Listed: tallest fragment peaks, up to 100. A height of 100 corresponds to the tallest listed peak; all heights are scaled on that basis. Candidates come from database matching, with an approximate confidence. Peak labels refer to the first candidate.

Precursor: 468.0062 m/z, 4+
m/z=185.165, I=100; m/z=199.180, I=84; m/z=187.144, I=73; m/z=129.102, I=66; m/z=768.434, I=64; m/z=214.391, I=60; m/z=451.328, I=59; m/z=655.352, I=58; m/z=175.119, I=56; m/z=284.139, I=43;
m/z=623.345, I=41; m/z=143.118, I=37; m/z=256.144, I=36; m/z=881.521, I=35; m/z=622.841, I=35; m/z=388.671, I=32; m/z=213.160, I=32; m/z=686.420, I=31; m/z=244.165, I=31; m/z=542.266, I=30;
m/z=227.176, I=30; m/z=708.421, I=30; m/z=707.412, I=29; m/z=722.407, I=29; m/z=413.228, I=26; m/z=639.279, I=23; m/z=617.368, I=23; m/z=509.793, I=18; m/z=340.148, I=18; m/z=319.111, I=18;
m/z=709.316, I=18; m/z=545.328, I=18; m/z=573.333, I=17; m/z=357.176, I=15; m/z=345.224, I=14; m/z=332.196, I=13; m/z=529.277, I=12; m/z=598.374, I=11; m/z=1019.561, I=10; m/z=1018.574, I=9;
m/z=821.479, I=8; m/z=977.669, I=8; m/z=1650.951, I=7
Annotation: y1 (175.119); y3 (413.228); y4 (542.266); y5 (655.352); y6 (768.434); y7 (881.521); y8 (1018.574); y8^2 (509.793); y10^2 (622.841); b2 (213.160); a2 (185.165); int PWEPE (639.279); y10^2 iso1 (623.345)
Top candidate: VLPWEPEHLLLEHTR [0.99]
Modifications: none
Formula: C87H133N23O23
Explained intensity: 38%
Bonds covered: 9 of 14
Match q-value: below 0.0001
Protein match: Mitoguardin 1 (Miga1, Q4QQM5)

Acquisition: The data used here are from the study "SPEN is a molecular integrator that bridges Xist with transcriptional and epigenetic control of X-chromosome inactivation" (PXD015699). The sample comes from Mus musculus. Sample conditions: material: nuclear extract; extract: GFP-trap immunoprecipitate. enzyme=trypsin. MS instrument: Q Exactive HF-X | fragmentation: HCD.